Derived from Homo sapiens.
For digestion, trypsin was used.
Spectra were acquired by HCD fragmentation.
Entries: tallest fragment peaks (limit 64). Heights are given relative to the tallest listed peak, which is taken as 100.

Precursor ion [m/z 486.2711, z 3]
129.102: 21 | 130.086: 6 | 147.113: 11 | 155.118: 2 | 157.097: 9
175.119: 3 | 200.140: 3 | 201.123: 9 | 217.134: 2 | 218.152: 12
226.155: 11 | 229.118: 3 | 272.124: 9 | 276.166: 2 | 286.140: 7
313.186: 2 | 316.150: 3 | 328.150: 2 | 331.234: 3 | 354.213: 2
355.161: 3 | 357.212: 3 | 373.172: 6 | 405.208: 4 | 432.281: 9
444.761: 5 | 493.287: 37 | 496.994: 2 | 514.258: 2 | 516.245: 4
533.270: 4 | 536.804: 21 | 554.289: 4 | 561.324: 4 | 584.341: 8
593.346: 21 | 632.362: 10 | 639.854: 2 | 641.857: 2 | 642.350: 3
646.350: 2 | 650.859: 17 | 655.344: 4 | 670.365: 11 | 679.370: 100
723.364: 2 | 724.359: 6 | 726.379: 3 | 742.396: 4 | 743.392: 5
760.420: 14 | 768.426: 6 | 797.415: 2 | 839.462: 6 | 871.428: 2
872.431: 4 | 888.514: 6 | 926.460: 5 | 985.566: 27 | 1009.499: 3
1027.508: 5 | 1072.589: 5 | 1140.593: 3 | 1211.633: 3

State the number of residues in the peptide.
It has 14 residues.

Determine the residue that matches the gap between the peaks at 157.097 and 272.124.
Here the gap is 115.027, a match for aspartate (D) with its residue mass of 115.027.

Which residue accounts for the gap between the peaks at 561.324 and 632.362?
A residue mass of 71.037, that of alanine (A), matches the observed gap of 71.038.

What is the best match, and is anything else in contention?
1. VGDLSPKQAETLAK (prob. 0.99)

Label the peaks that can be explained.
* 129.102 = a2
* 130.086 = y1-NH3
* 147.113 = y1
* 157.097 = b2
* 200.140 = y2-H2O
* 201.123 = y2-NH3
* 218.152 = y2
* 226.155 = internal PK
* 229.118 = internal DL
* 272.124 = b3
* 286.140 = internal GDL
* 313.186 = internal SPK
* 316.150 = internal DLS
* 331.234 = y3
* 354.213 = internal PKQ
* 373.172 = internal GDLS
* 432.281 = y4
* 444.761 = y8++
* 493.287 = y9++
* 536.804 = y10++
* 554.289 = internal PKQAE
* 561.324 = y5
* 584.341 = y11-H2O++
* 593.346 = y11++
* 632.362 = y6
* 641.857 = y12-H2O++
* 642.350 = y12-NH3++
* 650.859 = y12++
* 655.344 = internal PKQAET
* 670.365 = y13-H2O++
* 679.370 = y13++
* 743.392 = y7-NH3
* 760.420 = y7
* 888.514 = y8
* 985.566 = y9

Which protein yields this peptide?
SEC14-like protein 3 (SEC14L3, Q9UDX4), residues 5 to 18.

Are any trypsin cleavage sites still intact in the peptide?
1, after K7.

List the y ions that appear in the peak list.
y1, y2, y3, y4, y5, y6, y7, y8, y9, y10, y11, y12 and y13.